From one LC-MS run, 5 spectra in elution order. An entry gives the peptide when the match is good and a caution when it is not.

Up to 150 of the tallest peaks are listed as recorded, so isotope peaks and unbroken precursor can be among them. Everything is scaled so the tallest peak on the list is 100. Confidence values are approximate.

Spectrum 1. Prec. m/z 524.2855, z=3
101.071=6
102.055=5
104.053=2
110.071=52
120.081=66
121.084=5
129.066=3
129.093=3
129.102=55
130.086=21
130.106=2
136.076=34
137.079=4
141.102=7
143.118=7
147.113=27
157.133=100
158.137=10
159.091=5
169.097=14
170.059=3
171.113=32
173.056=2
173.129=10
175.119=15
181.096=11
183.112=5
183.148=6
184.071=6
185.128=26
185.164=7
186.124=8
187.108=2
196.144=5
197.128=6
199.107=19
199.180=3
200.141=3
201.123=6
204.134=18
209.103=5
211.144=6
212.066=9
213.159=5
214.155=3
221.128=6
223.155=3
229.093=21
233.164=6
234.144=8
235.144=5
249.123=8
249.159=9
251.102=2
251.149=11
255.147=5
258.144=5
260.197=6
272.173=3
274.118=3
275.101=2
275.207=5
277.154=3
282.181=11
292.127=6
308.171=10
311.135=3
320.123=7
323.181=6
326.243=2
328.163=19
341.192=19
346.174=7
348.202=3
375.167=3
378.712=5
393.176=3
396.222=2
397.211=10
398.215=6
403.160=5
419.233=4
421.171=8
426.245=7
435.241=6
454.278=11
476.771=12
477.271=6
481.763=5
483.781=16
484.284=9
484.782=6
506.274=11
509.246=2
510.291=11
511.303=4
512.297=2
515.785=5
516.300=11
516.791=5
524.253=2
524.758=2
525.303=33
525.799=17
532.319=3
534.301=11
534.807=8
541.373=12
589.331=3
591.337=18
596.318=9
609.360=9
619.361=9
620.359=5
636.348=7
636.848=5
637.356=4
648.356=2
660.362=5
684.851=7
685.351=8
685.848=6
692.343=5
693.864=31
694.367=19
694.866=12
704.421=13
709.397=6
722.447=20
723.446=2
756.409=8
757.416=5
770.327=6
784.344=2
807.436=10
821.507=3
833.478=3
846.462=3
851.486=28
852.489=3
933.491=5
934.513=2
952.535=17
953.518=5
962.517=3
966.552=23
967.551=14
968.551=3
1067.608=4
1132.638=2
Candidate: ALN(deam)GFTPLHIAC(cam)KK - near certain
Stretches of unproven order: A1-L2, G4-F5, P7-L8
Peak identities: 110.07: H immonium, 120.08: F immonium, 121.08: F immonium 13C, 129.10: y1-H2O, 130.09: y1-NH3, 130.11: y1-H2O 13C, 147.11: y1, 157.13: a2, 158.14: a2 13C, 185.13: b2, 275.21: y2, 320.12: internal N(deam)GF, 328.16: internal FTP-H2O, 346.17: internal FTP, 348.20: internal PLH, 378.71: y6^2+, 421.17: internal N(deam)GFT, 435.24: y3, 483.78: y8^2+, 484.28: y8^2+ 13C, 484.78: y8^2+ 13C2, 506.27: y4, 534.30: y9^2+, 534.81: y9^2+ 13C, 619.36: y5, 636.35: y11^2+, 636.85: y11^2+ 13C, 684.85: y12-H2O^2+, 685.35: y12-NH3^2+, 685.85: y12-NH3^2+ 13C, 693.86: y12^2+, 694.37: y12^2+ 13C, 694.87: y12^2+ 13C2, 756.41: y6, 757.42: y6 13C, 966.55: y8, 967.55: y8 13C, 968.55: y8 13C2, 1067.61: y9

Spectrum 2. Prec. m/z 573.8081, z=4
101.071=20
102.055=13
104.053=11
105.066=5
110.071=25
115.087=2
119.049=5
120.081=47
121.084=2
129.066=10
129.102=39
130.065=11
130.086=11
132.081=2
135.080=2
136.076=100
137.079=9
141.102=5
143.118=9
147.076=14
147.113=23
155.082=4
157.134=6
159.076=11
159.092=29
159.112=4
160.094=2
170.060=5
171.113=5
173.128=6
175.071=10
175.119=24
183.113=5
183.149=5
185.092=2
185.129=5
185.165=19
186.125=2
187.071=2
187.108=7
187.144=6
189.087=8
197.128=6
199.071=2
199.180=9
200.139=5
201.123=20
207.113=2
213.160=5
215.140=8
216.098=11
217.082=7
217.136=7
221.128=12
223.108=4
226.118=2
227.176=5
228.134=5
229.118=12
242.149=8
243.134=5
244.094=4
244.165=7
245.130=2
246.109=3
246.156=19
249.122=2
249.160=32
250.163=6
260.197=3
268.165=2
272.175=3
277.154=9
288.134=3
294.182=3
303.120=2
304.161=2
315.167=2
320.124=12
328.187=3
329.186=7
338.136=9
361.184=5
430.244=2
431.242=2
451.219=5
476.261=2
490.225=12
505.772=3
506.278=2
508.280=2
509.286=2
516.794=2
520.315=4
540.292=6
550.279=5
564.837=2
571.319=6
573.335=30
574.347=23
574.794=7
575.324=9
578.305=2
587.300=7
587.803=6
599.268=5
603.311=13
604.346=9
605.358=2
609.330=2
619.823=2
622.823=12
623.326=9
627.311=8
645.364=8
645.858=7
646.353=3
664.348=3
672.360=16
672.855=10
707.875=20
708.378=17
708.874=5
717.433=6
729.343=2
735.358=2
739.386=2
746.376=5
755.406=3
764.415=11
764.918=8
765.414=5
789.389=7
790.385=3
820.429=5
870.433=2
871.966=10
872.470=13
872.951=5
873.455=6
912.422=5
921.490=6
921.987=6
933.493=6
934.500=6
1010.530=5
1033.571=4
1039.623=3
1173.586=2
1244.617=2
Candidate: SSYIVSQIAVAYHNIRDIDK - near certain
Stretches of unproven order: S6-Q7, H13-D19
Peak identities: 101.07: Q immonium, 110.07: H immonium, 129.10: y1-H2O, 130.09: y1-NH3, 136.08: Y immonium, 137.08: Y immonium 13C, 147.08: a2, 147.11: y1, 175.07: b2, 242.15: internal AVA, 315.17: y5-NH3^2+, 320.12: b3-H2O, 338.14: b3, 451.22: b4, 505.77: y8^2+, 506.28: y8^2+ 13C, 550.28: b5, 578.31: y9-H2O^2+, 587.30: y9^2+, 587.80: y9^2+ 13C, 622.82: y10^2+, 623.33: y10^2+ 13C, 672.36: y11^2+, 672.86: y11^2+ 13C, 707.88: y12^2+, 708.38: y12^2+ 13C, 708.87: y12^2+ 13C2, 755.41: y13-H2O^2+, 764.42: y13^2+, 764.92: y13^2+ 13C, 765.41: y13^2+ 13C2, 871.97: y15^2+, 872.47: y15^2+ 13C, 921.49: y16^2+, 921.99: y16^2+ 13C, 1010.53: y8, 1173.59: y9, 1244.62: y10

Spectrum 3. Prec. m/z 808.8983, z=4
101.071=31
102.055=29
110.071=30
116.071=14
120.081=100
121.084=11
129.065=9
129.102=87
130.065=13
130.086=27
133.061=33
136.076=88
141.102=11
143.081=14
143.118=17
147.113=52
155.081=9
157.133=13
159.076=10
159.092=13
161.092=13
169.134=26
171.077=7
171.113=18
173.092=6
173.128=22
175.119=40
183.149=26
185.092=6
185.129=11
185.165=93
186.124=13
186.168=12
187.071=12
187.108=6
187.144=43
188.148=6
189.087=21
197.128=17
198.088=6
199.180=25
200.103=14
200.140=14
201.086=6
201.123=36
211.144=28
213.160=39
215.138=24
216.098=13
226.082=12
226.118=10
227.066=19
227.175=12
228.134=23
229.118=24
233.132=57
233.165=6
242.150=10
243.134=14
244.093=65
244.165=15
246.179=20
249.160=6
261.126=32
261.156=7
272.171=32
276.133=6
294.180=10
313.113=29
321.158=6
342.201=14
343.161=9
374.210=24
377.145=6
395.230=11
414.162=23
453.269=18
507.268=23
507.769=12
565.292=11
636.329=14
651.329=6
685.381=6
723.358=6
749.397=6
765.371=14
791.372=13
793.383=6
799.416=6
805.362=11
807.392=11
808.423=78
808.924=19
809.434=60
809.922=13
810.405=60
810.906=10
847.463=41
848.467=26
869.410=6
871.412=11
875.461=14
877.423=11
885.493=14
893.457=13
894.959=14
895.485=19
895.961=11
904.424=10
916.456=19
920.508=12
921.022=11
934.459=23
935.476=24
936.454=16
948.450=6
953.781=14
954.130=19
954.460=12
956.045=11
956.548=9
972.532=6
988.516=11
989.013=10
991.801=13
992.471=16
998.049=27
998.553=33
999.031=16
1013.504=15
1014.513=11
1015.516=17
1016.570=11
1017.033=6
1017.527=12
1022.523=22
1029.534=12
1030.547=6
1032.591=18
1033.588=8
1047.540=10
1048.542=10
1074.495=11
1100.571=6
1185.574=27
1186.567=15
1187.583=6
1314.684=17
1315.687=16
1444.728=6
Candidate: M(ox)LLNDFLNDQNRDKNSIYSGLEAFGDVK - very likely
Stretches of unproven order: M1-L2, N4-D5, F6-I17, G20-L21, F24-D26
Peak identities: 101.07: Q immonium, 102.06: E immonium, 120.08: F immonium, 121.08: F immonium 13C, 129.10: y1-H2O, 130.09: y1-NH3, 136.08: Y immonium, 147.11: y1, 197.13: b2-CH4SO, 233.13: a2, 246.18: y2, 261.13: b2, 276.13: internal AFG, 343.16: internal LND, 374.21: b3, 377.15: internal NDF, 565.29: y5, 636.33: y6, 765.37: y7, 877.42: y23^3+, 935.48: y9, 953.78: y25^3+, 1022.52: y10, 1074.50: b9-H2O, 1185.57: y11

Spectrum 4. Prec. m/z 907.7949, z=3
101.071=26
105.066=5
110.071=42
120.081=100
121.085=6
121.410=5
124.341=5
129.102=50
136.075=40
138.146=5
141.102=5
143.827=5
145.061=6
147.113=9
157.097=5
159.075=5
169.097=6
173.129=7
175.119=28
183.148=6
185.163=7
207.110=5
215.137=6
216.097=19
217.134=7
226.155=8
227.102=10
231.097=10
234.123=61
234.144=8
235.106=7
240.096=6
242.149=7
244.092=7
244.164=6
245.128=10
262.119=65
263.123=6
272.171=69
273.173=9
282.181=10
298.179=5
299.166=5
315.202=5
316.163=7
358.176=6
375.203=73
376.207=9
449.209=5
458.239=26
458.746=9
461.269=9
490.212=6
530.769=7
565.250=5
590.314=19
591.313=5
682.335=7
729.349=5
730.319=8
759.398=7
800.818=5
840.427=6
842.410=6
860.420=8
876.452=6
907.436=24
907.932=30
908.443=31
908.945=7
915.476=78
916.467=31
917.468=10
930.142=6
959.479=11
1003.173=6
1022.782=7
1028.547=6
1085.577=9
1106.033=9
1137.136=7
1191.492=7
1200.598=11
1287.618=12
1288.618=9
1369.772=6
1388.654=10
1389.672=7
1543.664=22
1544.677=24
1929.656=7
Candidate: NFIPFMNSLGLVTSN(deam)GLPEVENLSK - very likely
Stretches of unproven order: N1-F2, P4-T13, P18-V20, N22-L23
Peak identities: 120.08: F immonium, 121.09: F immonium 13C, 129.10: y1-H2O, 147.11: y1, 216.10: internal EN-CO, 217.13: internal PF-CO, 227.10: internal PE, 234.12: a2, 234.14: y2, 244.09: internal EN, 245.13: internal PF, 262.12: b2, 263.12: b2 13C, 358.18: b3-NH3, 375.20: b3, 376.21: b3 13C, 458.24: y8^2+, 461.27: y4, 490.21: internal PFMN, 590.31: y5, 591.31: y5 13C, 682.34: internal PEVENL, 915.48: y8, 1028.55: y9, 1085.58: y10, 1200.60: y11, 1287.62: y12, 1288.62: y12 13C

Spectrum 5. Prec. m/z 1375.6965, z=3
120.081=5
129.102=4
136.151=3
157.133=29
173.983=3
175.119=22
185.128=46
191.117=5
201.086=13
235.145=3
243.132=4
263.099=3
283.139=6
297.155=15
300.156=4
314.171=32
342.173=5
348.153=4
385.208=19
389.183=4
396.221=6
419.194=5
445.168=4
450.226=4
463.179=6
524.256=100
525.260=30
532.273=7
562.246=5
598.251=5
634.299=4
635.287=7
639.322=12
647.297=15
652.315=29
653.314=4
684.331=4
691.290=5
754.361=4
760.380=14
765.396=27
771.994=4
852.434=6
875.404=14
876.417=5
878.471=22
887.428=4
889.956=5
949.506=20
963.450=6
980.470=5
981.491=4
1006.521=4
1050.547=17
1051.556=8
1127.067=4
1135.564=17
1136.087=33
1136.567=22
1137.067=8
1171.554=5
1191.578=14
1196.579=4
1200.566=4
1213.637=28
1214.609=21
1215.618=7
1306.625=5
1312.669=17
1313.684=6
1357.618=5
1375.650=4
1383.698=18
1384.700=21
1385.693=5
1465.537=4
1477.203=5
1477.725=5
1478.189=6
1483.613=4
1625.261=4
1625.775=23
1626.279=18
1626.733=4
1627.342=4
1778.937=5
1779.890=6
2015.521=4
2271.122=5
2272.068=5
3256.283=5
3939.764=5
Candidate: ALEAFDLDPAQWGVN(deam)VQPYSGSPANLAVYTALLQPHDR - toss-up; or ALEAFDLDPAQWGVNVQ(deam)PYSGSPANLAVYTALLQPHDR - long shot; or ALEAFDLDPAQWGVNVQPYSGSPANLAVYTALLQPHDR at M+1 - long shot
Peak identities, taking the likeliest candidate: 120.08: F immonium, 157.13: a2, 175.12: y1, 185.13: b2, 201.09: internal EA, 243.13: internal LE, 263.10: internal FD, 283.14: internal PAN, 297.16: internal PAQ, 314.17: b3, 348.15: internal EAF, 385.21: b4, 396.22: internal PANL, 463.18: internal EAFD, 524.26: y4, 525.26: y4 13C, 532.27: b5, 634.30: y5-H2O, 635.29: y5-NH3, 639.32: internal PAQWGV, 647.30: b6, 652.32: y5, 653.31: y5 13C, 760.38: b7, 765.40: y6, 875.40: b8, 878.47: y7, 949.51: y8, 1050.55: y9, 1051.56: y9 13C, 1127.07: y21-NH3^2+, 1135.56: y21^2+, 1171.55: b11, 1196.58: y10-NH3, 1213.64: y10, 1306.63: y24^2+, 1312.67: y11, 1357.62: b12, 1384.70: y26^2+, 1477.73: y27^2+, 1625.78: y30^2+, 1626.28: y30^2+ 13C, 1778.94: y16

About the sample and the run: Organism: Homo sapiens. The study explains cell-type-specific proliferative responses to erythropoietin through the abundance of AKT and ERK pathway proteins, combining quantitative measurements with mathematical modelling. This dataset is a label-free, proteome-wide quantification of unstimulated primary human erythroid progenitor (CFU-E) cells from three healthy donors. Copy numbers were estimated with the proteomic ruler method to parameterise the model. Sample details: strain: primary erythroid progenitor (CFU-E) cells; material: whole cell lysate; clinical group: healthy donor; treatment: unstimulated, growth factor deprived; method: label-free LC-MS/MS, Q Exactive. Digestion of the proteins employed trypsin. Fragmentation: HCD.